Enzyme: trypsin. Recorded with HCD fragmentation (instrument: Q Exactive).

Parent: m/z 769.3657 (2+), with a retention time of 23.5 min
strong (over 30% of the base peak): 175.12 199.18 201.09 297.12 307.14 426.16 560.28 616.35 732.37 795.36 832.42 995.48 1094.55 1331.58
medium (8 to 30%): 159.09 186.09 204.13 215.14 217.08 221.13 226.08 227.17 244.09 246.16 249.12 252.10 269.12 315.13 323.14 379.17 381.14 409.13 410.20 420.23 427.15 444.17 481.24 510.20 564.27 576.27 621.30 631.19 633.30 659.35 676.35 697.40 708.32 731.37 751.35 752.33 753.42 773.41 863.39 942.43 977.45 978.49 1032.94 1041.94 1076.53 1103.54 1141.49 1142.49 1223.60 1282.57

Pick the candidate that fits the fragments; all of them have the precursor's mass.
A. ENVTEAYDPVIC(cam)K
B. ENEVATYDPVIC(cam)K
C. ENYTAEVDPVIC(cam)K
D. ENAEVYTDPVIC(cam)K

Option D, ENAEVYTDPVIC(cam)K. Count of matched b and y ions: 5 for A, 6 for B, 5 for C and 11 for D.

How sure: 99%
Peak labels:
y2: 307.14
y3: 420.23
y5: 616.35
y6: 731.37
y7: 832.42
y8: 995.48
y9: 1094.55
y10: 1223.60
b2: 244.09
b3: 315.13
b4: 444.17
y9-H2O: 1076.53
b2-H2O: 226.08
b3-H2O: 297.12
b4-H2O: 426.16
b4-NH3: 427.15
NA internal: 186.09
AE internal: 201.09
TD internal: 217.08
Likely interfering peptide: LLEGEDAHLSSSQFSSGSQSSR (3+), giving y1 175.12, b2 227.17, y5 564.27, y7 708.32, y8 795.36, b9 978.49, y13 1331.58